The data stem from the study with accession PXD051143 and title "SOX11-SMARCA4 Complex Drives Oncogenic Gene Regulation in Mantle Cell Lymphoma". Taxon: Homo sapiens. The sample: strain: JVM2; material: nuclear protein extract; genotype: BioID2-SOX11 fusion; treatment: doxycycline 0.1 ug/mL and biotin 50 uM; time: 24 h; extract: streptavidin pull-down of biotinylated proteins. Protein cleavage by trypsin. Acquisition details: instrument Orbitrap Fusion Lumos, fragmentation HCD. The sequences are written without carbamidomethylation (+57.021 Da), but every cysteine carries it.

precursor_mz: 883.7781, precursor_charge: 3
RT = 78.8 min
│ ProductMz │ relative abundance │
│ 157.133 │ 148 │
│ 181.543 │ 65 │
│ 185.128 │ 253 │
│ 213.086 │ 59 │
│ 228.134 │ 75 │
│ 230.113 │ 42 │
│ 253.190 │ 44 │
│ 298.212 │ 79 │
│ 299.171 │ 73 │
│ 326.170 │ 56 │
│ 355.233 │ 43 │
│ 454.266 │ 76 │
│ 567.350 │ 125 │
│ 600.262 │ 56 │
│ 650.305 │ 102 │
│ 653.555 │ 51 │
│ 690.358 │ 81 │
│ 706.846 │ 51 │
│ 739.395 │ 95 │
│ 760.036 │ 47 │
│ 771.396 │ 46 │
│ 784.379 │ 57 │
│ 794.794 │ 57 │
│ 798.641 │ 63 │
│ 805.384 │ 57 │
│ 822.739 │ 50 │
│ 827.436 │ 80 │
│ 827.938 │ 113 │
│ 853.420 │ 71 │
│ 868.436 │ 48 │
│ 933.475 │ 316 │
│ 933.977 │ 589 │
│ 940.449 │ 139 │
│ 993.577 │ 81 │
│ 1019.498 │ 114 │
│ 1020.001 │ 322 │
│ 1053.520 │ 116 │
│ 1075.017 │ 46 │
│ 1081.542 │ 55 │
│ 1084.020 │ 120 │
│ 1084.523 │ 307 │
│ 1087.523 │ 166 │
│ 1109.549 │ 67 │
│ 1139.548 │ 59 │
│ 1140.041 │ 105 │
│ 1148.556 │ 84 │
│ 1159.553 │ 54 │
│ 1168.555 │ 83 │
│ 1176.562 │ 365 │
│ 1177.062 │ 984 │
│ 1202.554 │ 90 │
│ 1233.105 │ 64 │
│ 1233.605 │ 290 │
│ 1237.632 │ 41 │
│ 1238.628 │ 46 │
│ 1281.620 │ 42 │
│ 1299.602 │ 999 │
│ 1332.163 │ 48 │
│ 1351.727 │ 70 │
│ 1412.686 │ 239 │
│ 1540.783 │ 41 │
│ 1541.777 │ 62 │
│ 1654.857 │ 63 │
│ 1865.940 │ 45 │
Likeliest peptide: ALIGQEGDPDLKLPDFSYCILER [very high]
Modifications: only the fixed ones
Elemental formula: C118H185N29O38S
Monoisotopic mass: 2648.3156 Da
Explained intensity: 70%
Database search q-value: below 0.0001
Source protein: General transcription factor 3C polypeptide 1 (GTF3C1, Q12789)
Neutral mass: 2648.312 Da
Residues the ladder does not order: A1-L2, G7-D8, P9-D10, C19-R23
Fragment assignments:
y10 1299.602
y20²⁺ isotope 1177.062
y15²⁺ isotope 933.977
y20²⁺ 1176.562
y15²⁺ 933.475
b2 185.128
y11 1412.686
y8 1087.523
a2 157.133
y7 940.449
internal-PDLKL 567.350
y18²⁺ 1084.020
y17²⁺ 1019.498
y13²⁺ isotope 827.938
y10²⁺ 650.305
y9 1202.554
y5 690.358
y13²⁺ 827.436
b3 298.212
internal-PDLK 454.266
internal-IGQ 299.171
y6 853.420
b11 1109.549
y21²⁺ 1233.105
y12 isotope 1541.777
internal-DP 213.086
b8 784.379
internal-PDL 326.170
y11²⁺ 706.846
y18-H2O²⁺ 1075.017
b12 isotope 1238.628
y15 1865.940
b4 355.233
b12 1237.632
y12 1540.783